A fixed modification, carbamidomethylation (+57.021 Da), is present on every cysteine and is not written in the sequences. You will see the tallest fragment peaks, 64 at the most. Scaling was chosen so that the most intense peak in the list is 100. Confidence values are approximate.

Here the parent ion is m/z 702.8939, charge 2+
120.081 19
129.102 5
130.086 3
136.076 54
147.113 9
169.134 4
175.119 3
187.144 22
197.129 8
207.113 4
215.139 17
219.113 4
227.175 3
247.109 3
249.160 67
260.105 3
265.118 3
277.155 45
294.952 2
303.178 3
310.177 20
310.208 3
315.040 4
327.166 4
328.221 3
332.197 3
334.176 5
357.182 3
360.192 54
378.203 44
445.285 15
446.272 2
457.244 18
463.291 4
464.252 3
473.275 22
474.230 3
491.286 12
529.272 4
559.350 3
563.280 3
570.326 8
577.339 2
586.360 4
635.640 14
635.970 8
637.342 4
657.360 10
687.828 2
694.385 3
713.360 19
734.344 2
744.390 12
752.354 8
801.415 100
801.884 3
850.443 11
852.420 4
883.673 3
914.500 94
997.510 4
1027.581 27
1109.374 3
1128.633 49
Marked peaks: 147.113 y1 +K; 310.177 y2 +Y; 457.244 y3 +F; 570.326 y4 +L; 657.360 y5 +S; 744.390 y6 +S; 801.415 y7 +G; 914.500 y8 +L; 1027.581 y9 +I; 1128.633 y10 +T; 277.155 b2 +LY; 378.203 b3 +T; 491.286 b4 +I; 129.102 y1-H2O; 130.086 y1-NH3; 637.342 y11-H2O++; 360.192 b3-H2O; 473.275 b4-H2O; 586.360 b5-H2O; 249.160 a2; 463.291 a4; 694.385 prec-NH3++; 187.144 int(TI-CO); 197.129 int(TI-H2O); 215.139 int(TI); 227.175 int(IL); 247.109 int(YT-H2O); 265.118 int(YT); 328.221 int(TIL); 120.081 immonium F; 136.076 immonium Y
Putative peptide: LYTILGSSLFYK - 0.99
PTMs: none
Calculated mass: 1403.7701 Da
Precursor mass error: +2.3 ppm
Explained intensity: 82%
Stretches of unproven order: L1-Y2

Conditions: The sample originates from Homo sapiens. The peptides result from digestion with trypsin. Fragmentation type: HCD.